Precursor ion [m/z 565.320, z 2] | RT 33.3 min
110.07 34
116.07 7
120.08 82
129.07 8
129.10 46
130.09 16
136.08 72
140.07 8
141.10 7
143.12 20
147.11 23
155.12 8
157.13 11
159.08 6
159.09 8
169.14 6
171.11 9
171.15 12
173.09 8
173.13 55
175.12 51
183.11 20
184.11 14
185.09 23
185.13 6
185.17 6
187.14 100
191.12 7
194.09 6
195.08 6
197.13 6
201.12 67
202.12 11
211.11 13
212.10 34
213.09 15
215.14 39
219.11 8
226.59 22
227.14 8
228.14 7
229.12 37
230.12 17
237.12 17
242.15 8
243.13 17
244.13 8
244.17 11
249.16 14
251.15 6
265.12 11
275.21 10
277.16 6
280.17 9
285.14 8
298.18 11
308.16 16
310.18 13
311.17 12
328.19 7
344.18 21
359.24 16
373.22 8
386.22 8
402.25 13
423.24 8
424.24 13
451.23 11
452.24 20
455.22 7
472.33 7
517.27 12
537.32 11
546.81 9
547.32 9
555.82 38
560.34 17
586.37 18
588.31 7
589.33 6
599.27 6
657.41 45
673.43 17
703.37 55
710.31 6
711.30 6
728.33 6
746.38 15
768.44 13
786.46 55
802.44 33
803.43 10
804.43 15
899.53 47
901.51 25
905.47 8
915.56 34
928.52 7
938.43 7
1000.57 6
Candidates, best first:
- EVVVSVDNIR	secure, 99%
PTMs: none
Bond coverage: 6 of 9
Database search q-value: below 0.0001
Precursor neutral mass: 1128.625 Da
Stretches of unproven order: S5-D7, N8-I9
Fragment matches: 175.12 (y1) | 201.12 (a2) | 211.11 (b2-H2O) | 229.12 (b2) | 310.18 (b3-H2O) | 328.19 (b3) | 402.25 (y3) | 703.37 (y6) | 802.44 (y7) | 901.51 (y8) | 1000.57 (y9)
Another precursor seems to contribute: QTIEANLALR (2+, m/z 564.82): 230.12 (b2) | 359.24 (y3) | 472.33 (y4) | 586.37 (y5) | 657.41 (y6) | 899.53 (y8)

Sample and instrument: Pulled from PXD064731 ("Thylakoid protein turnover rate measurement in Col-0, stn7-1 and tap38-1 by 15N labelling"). Organism(s): Arabidopsis thaliana. Conditions of this sample: strain: Col-0; genotype: wild type; treatment: 15N metabolic labelling. Digestion was done with trypsin. Instrument: Orbitrap Exploris 240 (fragmentation by HCD).